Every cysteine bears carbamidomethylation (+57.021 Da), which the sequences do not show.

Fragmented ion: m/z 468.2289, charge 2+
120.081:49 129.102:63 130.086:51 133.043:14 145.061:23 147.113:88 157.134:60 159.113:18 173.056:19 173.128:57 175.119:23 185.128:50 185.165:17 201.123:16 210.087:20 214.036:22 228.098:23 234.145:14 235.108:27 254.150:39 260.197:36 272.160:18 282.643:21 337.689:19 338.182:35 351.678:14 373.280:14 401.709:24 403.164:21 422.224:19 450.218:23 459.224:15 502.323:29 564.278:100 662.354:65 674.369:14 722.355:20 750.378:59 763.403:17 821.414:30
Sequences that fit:
1. DGTCELLK | 0.99
Modifications: only the fixed ones | Theoretical neutral mass: 934.4430 Da | Error: +0.3 ppm | Share of listed intensity explained: 37% | Bond coverage: 6 of 7 | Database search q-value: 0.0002 | Precursor neutral mass: 934.443 Da | Residues whose order the peaks leave open: D1-G2
Peak annotations:
y(1)-H2O: 129.102
y(1)-NH3: 130.086
immonium C(cam): 133.043
a(2): 145.061
y(1): 147.113
b(2): 173.056
y(2): 260.197
y(3): 373.280
y(7)-H2O++: 401.709
int. CEL: 403.164
prec-H2O++: 459.224
y(4): 502.323
y(5): 662.354
y(6): 763.403
Another precursor seems to contribute: LASVPEYR, charge 2, m/z 467.75; its peaks: y(1) 175.119, b(2) 185.128, b(3) 272.160, y(2) 338.182, y(4) 564.278, y(6) 750.378, y(7) 821.414

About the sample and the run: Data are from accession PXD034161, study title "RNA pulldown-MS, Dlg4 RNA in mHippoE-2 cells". Sample source (organism): Mus musculus. The sample: strain: mHippoE-2; material: hippocampal cell line lysate; extract: RNA pulldown, streptavidin-agarose, biotin elution. Proteolysis: trypsin. The instrument used was Q Exactive HF.